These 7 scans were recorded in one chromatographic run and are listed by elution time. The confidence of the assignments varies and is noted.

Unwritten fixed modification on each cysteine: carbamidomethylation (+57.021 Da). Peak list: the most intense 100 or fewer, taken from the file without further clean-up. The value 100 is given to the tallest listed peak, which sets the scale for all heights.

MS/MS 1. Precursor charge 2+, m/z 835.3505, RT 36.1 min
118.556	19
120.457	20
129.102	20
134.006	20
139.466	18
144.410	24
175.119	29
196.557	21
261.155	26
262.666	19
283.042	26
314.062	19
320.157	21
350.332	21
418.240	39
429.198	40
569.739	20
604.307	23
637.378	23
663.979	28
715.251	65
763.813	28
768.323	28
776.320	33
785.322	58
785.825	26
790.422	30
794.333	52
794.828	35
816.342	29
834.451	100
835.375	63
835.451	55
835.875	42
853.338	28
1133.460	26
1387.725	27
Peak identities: nothing assigned
Suggested sequence: no peptide assigned

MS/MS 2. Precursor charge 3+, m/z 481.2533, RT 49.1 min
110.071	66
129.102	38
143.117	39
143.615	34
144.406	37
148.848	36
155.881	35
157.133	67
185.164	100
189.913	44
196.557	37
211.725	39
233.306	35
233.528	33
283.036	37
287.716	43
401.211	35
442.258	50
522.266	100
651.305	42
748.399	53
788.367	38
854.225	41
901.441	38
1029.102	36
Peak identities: 110.07 is Imm-H | 157.13 is a2 | 522.27 is y4 | 651.31 is y5 | 788.37 is y6 | 901.44 is y7
Suggested sequence: AIQEVLHEPSYR - good, 90%
Mass error: +1.3 ppm; Bond coverage: 4 of 11; Species: Sparus aurata

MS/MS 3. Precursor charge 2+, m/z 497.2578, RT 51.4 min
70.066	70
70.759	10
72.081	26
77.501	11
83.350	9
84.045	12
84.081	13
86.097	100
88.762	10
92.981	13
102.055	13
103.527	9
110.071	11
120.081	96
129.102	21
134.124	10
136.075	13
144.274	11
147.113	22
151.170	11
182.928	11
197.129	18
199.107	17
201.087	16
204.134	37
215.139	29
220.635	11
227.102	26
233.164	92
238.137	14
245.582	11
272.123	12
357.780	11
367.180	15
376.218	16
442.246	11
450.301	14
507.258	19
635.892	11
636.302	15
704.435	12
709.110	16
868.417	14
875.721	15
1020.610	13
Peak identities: 70.07 is Imm-P | 84.05 is Imm-E-18 | 84.08 is Imm-K-17 | 86.10 is Imm-L/I | 102.06 is Imm-E | 120.08 is Imm-F | 129.10 is y1-18 | 147.11 is y1 | 199.11 is int. PE-28 | 204.13 is y2 | 227.10 is int. PE | 233.16 is a2 | 367.18 is y7^2 | 376.22 is y4 | 507.26 is y5 | 636.30 is y6
Suggested sequence: FIPEMTAGK - good, 95%
Mass error: +0.9 ppm; Bond coverage: 6 of 8; Species: Sparus aurata

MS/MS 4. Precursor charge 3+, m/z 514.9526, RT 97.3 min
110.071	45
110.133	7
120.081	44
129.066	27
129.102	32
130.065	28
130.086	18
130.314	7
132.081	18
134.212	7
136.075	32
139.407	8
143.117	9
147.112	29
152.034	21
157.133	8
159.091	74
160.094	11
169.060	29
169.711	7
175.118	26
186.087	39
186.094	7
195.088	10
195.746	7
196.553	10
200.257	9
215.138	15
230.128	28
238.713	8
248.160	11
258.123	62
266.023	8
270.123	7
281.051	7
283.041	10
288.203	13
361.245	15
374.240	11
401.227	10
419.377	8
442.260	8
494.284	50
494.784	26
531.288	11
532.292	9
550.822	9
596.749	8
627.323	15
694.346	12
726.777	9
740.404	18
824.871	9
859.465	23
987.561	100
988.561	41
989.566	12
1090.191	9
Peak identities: 120.08 is Imm-F | 129.10 is y1-18 | 130.09 is y1-17 | 147.11 is y1 | 159.09 is Imm-W | 160.09 is Imm-W M+1 | 169.06 is b2-17 | 186.09 is b2 | 248.16 is y2 | 361.25 is y3 | 401.23 is int. PFR | 494.28 is y8^2 | 494.78 is y8^2 M+1 | 550.82 is y9^2 | 627.32 is int. PFRPE | 740.40 is int. PFRPEL | 987.56 is y8 | 988.56 is y8 M+1 | 989.57 is y8 M+2
Suggested sequence: GQWAIPFRPELTK - firm, 99%
Mass error: +0.3 ppm; Bond coverage: 6 of 12

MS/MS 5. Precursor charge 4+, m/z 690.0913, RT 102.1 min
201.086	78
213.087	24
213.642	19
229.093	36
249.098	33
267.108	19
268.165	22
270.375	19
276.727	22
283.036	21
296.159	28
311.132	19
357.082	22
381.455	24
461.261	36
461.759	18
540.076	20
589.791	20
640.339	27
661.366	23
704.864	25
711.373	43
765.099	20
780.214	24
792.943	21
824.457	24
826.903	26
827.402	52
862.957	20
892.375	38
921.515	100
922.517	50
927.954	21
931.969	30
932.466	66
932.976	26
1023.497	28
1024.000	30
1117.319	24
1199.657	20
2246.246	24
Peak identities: 201.09 is b2 | 296.16 is b3-18 | 461.26 is y8^2 | 461.76 is y8^2 M+1 | 640.34 is y5 | 661.37 is int. PIAHEL | 711.37 is y6 | 824.46 is y7 | 921.52 is y8 | 922.52 is y8 M+1 | 1023.50 is y17^2 | 1024.00 is y17^2 M+1
Suggested sequence: EALVNNAEEFGDRDYLPIAHELNK - good, 90%
Mass error: -1.6 ppm; Bond coverage: 6 of 23; Species: Sparus aurata

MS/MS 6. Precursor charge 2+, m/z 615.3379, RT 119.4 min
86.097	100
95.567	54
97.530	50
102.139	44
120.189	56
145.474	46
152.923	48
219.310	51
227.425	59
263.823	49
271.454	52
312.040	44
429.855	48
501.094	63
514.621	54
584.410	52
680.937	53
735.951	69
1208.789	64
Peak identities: 86.10 is Imm-L/I | 584.41 is y5
Suggested sequence: YDHVMKPVIK - tentative, 45%

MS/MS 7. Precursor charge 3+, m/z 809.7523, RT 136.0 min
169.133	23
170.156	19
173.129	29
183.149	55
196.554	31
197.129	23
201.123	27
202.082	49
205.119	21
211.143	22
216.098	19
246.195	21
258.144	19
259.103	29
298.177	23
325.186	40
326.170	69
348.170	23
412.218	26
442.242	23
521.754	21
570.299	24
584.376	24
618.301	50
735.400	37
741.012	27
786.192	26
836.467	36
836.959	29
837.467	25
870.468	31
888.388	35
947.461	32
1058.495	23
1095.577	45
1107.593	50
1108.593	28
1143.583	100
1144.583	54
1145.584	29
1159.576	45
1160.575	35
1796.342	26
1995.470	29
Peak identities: 202.08 is b2 | 216.10 is int. SGA | 259.10 is b3 | 298.18 is int. PVT | 412.22 is int. PSGAV | 618.30 is y5 | 888.39 is b10 | 947.46 is y8 | 1058.50 is b12 | 1143.58 is y10 | 1144.58 is y10 M+1 | 1145.58 is y10 M+2
Suggested sequence: NSGM(ox)PSGAVAVAILPVTLDTPMNR - good, 90%
Mass error: +2.2 ppm; Bond coverage: 7 of 23; Species: Sparus aurata

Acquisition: Species: Sparus aurata. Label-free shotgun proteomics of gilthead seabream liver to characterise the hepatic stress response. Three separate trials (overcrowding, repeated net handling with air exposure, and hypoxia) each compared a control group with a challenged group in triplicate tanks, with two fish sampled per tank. Enzyme used for proteolysis: trypsin. The instrument was Q Exactive.